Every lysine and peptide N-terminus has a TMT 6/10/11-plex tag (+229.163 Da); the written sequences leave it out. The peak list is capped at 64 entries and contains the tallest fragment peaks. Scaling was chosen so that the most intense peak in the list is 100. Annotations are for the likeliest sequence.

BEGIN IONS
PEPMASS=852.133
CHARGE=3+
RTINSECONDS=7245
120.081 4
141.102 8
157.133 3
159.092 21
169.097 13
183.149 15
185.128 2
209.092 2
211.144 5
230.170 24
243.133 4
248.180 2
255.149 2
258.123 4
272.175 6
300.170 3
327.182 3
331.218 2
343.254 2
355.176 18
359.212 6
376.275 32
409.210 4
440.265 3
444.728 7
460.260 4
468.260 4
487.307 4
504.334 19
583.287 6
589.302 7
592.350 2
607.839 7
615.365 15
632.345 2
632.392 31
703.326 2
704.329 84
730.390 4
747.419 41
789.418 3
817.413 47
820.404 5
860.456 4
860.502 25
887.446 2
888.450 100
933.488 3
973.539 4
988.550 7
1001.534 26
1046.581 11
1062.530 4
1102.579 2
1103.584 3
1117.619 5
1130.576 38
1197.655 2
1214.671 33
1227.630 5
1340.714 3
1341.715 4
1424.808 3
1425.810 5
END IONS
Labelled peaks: 376.275 [y1 +K], 504.334 [y2 +Q], 632.392 [y3 +Q], 747.419 [y4 +D], 860.502 [y5 +L], 1046.581 [y6 +W], 1117.619 [y7 +A], 1214.671 [y8 +P], 607.839 [y8^2], 1424.808 [y10 +PI], 359.212 [b1 +E], 460.260 [b2 +T], 589.302 [b3 +E], 704.329 [b4 +D], 817.413 [b5 +I], 888.450 [b6 +A], 1001.534 [b7 +I], 1130.576 [b8 +E], 1227.630 [b9 +P], 1340.714 [b10 +I], 487.307 [y2-NH3], 615.365 [y3-NH3], 730.390 [y4-NH3], 1197.655 [y8-NH3], 331.218 [a1], 789.418 [a5], 860.456 [a6], 973.539 [a7], 1102.579 [a8], 141.102 [internal PA-CO], 157.133 [internal IA-CO], 169.097 [internal PA], 183.149 [internal PI-CO], 185.128 [internal IA], 211.144 [internal PI], 243.133 [internal IE], 258.123 [internal AW], 272.175 [internal WL-CO], 300.170 [internal WL], 355.176 [internal PAW], 468.260 [internal IPAW], 583.287 [internal PAWLD], 159.092 [Imm-W], 230.170 [whole tag], 1103.584 [a8 13C], 1341.715 [b10 13C], 1425.810 [y10 13C]
Call: ETEDIAIEPIPAWLDQQK
Estimated confidence: confident
Theoretical neutral mass: 2553.3732 Da | Matched intensity: 93% | Cleavages seen: 17 of 17 | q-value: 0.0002 | Precursor neutral mass: 2553.377 Da | Residues the ladder does not order: none

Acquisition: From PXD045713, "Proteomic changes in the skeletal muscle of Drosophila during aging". The sample comes from Drosophila melanogaster. Sample details: run type: fraction series; strain: w1118; material: thorax (skeletal muscle), male; mixed conditions: age 1 week and 8 weeks; fraction: 9. The proteins were cleaved with trypsin. Mass spectrometer: Orbitrap Fusion. Fragmentation method: HCD.